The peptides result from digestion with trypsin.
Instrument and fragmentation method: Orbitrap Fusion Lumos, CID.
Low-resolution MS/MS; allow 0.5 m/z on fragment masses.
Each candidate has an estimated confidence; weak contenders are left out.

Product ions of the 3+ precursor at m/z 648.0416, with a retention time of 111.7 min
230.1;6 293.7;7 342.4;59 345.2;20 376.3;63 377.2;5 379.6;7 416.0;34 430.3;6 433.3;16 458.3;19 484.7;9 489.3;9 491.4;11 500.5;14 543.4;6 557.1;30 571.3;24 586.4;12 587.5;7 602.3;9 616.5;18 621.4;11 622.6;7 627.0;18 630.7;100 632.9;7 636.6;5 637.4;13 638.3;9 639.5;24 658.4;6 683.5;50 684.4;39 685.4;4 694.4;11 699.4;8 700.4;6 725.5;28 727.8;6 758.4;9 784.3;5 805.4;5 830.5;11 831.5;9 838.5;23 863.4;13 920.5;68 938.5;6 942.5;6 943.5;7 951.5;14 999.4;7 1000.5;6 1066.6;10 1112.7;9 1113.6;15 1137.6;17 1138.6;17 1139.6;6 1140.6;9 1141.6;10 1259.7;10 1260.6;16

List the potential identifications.
(tmt)-EQLVDQGIM(ox)PPLK(tmt)
Estimated probability: 99%

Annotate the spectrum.
630.7 is b9++, 376.3 is y1, 342.4 is y4++, 683.5 is y4, 416.0 is y5++, 557.1 is b8++, 500.5 is b7++, 586.4 is y3, 491.4 is b7-H2O++, 830.5 is y5, 621.4 is b9-H2O++, 1259.7 is b9, 1112.7 is b8, 489.3 is y2, 699.4 is b4, 943.5 is y6, 293.7 is y3++, 999.4 is b7, 942.5 is b6, 377.2 is y1 iso1

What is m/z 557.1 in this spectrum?
Peak at m/z 557.1, assigned b8++: the first 8 residues (EQLVDQGI), charge 2+.

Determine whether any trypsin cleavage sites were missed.
None present.